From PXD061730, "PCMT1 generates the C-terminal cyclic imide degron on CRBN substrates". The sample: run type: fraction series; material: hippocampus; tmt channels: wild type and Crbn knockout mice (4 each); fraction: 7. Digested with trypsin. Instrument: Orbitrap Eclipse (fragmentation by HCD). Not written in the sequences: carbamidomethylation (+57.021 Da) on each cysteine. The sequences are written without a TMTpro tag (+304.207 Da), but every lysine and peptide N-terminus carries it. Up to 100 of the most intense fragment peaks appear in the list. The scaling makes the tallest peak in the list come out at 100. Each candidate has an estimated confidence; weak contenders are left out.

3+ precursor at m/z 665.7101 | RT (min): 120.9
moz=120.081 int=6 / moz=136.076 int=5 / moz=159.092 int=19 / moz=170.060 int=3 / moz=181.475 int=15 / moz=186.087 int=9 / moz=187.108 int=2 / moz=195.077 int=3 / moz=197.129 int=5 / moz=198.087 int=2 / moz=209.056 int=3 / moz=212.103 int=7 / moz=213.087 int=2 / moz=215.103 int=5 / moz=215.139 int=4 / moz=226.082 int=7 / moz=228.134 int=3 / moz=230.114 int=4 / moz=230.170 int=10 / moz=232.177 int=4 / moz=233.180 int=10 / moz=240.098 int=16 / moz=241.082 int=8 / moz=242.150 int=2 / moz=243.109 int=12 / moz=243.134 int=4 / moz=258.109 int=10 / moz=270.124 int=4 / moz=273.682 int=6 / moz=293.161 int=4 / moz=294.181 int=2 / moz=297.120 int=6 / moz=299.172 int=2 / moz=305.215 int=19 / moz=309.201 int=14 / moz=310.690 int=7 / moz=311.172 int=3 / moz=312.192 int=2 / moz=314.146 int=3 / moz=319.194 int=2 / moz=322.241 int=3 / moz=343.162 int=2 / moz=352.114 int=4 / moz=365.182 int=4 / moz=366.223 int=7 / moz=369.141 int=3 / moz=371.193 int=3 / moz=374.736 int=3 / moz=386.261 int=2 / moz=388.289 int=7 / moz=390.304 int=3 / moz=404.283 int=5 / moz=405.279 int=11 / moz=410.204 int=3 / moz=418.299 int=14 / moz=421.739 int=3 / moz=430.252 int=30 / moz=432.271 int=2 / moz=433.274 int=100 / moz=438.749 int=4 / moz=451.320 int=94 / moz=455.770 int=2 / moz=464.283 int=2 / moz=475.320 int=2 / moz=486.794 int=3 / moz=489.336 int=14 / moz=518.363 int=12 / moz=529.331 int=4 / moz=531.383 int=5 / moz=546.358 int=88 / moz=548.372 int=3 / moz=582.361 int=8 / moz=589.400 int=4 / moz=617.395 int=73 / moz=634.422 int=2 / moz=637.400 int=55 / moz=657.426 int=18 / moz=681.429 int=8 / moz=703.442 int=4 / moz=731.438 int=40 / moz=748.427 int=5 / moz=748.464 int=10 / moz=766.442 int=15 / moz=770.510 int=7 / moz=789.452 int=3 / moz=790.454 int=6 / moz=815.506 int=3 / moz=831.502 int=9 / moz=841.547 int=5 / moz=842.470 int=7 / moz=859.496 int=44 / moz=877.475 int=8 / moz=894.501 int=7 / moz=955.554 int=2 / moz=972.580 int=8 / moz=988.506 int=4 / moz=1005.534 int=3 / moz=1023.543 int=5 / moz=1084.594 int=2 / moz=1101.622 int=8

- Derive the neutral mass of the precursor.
  By the relation M = (m/z − 1.00728) × 3, M is 1994.108 Da.

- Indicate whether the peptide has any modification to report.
  None to report.

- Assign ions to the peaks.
  y1 +K at 451.320; y2 +W at 637.400; y3 +E at 766.442; y4 +Q at 894.501; y5 +E at 1023.543; b1 +Q at 433.274; b2 +I at 546.358; b3 +A at 617.395; b4 +N at 731.438; b5 +Q at 859.496; b6 +L at 972.580; b7 +E at 1101.622; y2-NH3^2 at 310.690; y3-H2O at 748.427; y4-NH3 at 877.475; y4-H2O^2 at 438.749; y5-H2O at 1005.534; b2-NH3 at 529.331; b5-NH3 at 842.470; b6-NH3 at 955.554; b7-NH3 at 1084.594; a1 at 405.279; a2 at 518.363; a3 at 589.400; a4 at 703.442; a5 at 831.502; int AN at 186.087; int LE-CO at 215.139; int EQ-CO at 230.114; int EQ-H2O at 240.098; int QL at 242.150; int NQ at 243.109; int LE at 243.134; int EQ at 258.109; int IAN at 299.172; int ANQ at 314.146; int QLE at 371.193; immonium W at 159.092; intact tag at 305.215

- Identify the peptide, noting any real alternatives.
  QIANQLEQEWK - high

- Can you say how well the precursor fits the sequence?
  Against the calculated m/z of 665.7100, the error is +0.1 ppm.

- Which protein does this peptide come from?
  Triple functional domain protein (Trio, Q0KL02, Mus musculus), residues 421 to 431.

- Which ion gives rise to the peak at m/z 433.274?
  Peak at m/z 433.274, assigned b1: the first residue (Q), charge 1+.

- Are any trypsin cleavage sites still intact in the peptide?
  Zero.